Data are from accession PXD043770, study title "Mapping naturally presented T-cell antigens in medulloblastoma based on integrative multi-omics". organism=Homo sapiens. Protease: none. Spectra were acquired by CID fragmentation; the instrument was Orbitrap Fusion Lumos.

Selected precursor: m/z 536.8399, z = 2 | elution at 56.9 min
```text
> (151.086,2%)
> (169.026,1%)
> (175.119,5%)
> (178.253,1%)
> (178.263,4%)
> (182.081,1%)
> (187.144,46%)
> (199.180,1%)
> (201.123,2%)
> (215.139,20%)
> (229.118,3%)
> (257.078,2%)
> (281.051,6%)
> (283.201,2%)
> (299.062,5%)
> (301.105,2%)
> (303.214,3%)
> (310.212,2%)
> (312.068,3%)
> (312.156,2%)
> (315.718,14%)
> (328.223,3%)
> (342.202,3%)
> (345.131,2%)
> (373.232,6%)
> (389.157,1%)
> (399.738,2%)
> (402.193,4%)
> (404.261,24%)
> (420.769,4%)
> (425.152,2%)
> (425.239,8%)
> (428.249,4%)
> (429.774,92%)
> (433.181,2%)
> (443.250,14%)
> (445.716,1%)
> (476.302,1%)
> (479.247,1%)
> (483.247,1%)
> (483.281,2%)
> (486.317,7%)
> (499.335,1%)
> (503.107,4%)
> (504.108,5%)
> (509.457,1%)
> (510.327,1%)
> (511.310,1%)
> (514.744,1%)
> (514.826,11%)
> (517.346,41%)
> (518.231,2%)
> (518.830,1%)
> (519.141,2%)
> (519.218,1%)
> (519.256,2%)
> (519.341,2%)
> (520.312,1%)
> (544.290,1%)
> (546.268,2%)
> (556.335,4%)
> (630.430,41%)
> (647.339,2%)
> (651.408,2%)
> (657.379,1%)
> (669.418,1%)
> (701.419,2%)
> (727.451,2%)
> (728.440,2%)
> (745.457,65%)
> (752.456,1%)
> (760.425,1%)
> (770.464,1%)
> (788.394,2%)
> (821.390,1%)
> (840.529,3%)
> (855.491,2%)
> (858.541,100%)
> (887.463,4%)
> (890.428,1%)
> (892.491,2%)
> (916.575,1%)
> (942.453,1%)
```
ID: TIIDILTKR
Estimated probability: 0.99
Modified residues: none | Molecular formula: C48H89N13O14 | Calculated monoisotopic mass: 1071.6652 Da | Bond coverage: 8 of 8 | From protein: Annexin A1 (ANXA1, P04083) | Location: 64-72 | Species: Homo sapiens | Observed mass: 1071.665 Da | Order not fixed by the main ion series: none
Peak identities: y1 = 175.119, y2 = 303.214, y3 = 404.261, y4 = 517.346, y5 = 630.430, y5^2 = 315.718, y6 = 745.457, y6^2 = 373.232, y7 = 858.541, y7^2 = 429.774, y8^2 = 486.317, b2 = 215.139, b3 = 328.223, b4 = 443.250, b5 = 556.335, b6 = 669.418, b7 = 770.464, y4-18 = 499.335, y6-18 = 727.451, y7-18 = 840.529, y7-18^2 = 420.769, b3-18 = 310.212, b4-18 = 425.239, b6-18 = 651.408, b7-18 = 752.456, a2 = 187.144, int ID-28 = 201.123, int ID = 229.118, int IID = 342.202